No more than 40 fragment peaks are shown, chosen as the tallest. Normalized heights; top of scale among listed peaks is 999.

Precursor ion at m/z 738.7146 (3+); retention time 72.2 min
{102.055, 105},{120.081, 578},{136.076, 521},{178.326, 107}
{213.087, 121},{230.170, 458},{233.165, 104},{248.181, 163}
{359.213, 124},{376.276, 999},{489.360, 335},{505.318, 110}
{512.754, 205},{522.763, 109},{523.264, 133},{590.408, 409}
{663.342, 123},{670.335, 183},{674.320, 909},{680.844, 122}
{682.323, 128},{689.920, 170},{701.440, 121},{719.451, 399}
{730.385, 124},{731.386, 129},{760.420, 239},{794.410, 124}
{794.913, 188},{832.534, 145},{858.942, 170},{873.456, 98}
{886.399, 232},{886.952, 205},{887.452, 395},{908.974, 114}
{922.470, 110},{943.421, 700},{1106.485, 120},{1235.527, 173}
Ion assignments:
ion	m/z
E immonium	102.06
F immonium	120.08
Y immonium	136.08
internal DP	213.09
whole tag	230.17
b1	359.21
y1	376.28
y2	489.36
y3	590.41
b4	674.32
y4-H2O	701.44
y4	719.45
y5	832.53
b6	886.40
b7	943.42
b8	1106.49
b9	1235.53
Proposed peptide: (tmt)-EEADPDGYEFLETLK(tmt)
Estimated confidence: firm
Other candidates: nothing close
Chemical formula: C94[13C]8H154N18[15N]2O34; Theoretical neutral mass: 2213.1145 Da; Precursor mass error: +3.4 ppm; Intensity explained: 64%; Bond coverage: 11 of 14; Precursor neutral mass: 2213.122 Da; Cleavage: one end was not made by the enzyme; Order not fixed by the main ion series: E2-D4, P5-D6

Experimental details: The sample was sourced from Mus musculus. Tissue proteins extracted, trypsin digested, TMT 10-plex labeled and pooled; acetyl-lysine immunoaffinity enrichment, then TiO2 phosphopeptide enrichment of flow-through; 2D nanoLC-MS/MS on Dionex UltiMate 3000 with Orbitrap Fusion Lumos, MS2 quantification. The sample: strain: C57BL/6J; material: quadriceps muscle; extract: TiO2 phosphopeptide enrichment (acetyl-lysine flow-through); sex: male; mixed groups: young, aged, aged + Corylin, pooled reference. Enzyme used for proteolysis: trypsin. The experiment used Orbitrap Fusion Lumos as its mass spectrometer.